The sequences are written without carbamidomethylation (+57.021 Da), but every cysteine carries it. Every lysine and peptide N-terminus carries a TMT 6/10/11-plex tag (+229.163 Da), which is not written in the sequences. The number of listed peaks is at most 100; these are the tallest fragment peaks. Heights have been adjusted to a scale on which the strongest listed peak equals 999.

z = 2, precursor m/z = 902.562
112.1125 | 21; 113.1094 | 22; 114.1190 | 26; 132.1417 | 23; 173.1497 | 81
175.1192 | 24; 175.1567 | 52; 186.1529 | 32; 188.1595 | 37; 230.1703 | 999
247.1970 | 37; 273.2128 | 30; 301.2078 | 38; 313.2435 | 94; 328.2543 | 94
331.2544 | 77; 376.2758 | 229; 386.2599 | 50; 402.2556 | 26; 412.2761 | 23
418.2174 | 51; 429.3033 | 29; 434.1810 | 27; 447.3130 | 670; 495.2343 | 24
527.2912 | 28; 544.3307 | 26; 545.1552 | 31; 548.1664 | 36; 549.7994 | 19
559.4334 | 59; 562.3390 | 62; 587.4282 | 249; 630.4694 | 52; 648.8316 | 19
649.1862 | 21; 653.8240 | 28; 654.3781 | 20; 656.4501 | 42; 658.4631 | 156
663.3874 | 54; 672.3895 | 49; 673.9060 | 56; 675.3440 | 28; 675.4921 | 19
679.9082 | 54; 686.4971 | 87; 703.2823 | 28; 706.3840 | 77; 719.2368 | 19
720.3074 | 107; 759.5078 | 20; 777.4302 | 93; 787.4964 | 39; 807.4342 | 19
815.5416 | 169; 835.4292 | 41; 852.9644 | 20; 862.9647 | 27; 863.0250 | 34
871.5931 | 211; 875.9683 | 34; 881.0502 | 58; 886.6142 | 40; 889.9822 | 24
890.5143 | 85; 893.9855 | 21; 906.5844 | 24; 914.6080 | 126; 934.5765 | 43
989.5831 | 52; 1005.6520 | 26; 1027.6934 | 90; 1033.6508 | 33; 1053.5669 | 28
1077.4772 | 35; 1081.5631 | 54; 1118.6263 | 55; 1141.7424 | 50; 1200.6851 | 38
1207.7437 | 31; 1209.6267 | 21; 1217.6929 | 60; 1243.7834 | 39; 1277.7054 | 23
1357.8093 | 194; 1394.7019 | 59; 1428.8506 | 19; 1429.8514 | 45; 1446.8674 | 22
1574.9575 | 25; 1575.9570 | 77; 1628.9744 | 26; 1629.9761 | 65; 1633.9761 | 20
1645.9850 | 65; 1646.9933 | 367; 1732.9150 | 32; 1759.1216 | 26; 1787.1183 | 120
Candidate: KVEVINTDAK
Confidence: very high
Next best: none
PTMs: only the fixed ones; Theoretical neutral mass: 1803.1074 Da; Bonds covered: 9 of 9; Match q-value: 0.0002; Observed mass: 1803.109 Da; Stretches of unproven order: none
Assignments:
intact tag: 230.17
y2: 447.31
b1: 587.43
y1: 376.28
b8: 1357.81
b3: 815.54
b4: 914.61
y5: 777.43
b5: 1027.69
b2: 686.50
y6: 890.51
y3: 562.34
y9: 1217.69
a1: 559.43
y8: 1118.63
y4: 663.39
y7: 989.58
b6: 1141.74
a4: 886.61
y2-H2O: 429.30
y3-H2O: 544.33
b9: 1428.85

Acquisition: Taxon: Staphylococcus aureus. The sample: tmt mix: ticagrelor doses and temperatures (2D thermal proteome profiling). Cleaved with trypsin. The peptides were measured on Q Exactive.